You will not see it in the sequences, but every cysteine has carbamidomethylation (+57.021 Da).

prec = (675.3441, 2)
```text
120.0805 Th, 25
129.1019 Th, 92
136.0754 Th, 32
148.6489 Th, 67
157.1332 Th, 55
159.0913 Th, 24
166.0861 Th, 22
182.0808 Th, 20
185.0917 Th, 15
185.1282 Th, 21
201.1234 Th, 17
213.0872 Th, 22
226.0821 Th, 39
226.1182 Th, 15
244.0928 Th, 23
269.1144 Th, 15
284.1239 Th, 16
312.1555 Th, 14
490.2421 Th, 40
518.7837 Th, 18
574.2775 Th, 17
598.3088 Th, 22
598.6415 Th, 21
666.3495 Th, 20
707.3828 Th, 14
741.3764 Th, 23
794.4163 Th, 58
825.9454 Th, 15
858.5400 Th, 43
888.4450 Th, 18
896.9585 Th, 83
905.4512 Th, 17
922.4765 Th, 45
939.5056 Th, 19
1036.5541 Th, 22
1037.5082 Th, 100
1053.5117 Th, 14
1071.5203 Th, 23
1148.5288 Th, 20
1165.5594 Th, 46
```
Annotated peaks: y1 = 166.0861, y6 = 707.3828, y7 = 794.4163, y8 = 922.4765, y9 = 1037.5082, y10 = 1165.5594, b2 = 185.1282, b10 = 1071.5203, y8-NH3 = 905.4512, y10-NH3 = 1148.5288, y10-H2O²⁺ = 574.2775, b10-H2O = 1053.5117, a2 = 157.1332, int. SL = 201.1234, int. QD = 244.0928, Imm-F = 120.0805
Assignment: ALQDQSQRGSLF
Match confidence: confident
Modifications: none
Mass error: +0.1 ppm
Explained intensity: 42%
Bond coverage: 7 of 11
From protein: Protein SCAI (SCAI, Q8N9R8)
Measured neutral mass: 1348.674 Da
Stretches of unproven order: A1-L2, Q7-S10

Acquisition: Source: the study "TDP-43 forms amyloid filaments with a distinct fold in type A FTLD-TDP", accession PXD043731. This sample is of Homo sapiens origin. Cleaved with chymotrypsin. Data were collected with HCD fragmentation on Orbitrap Eclipse.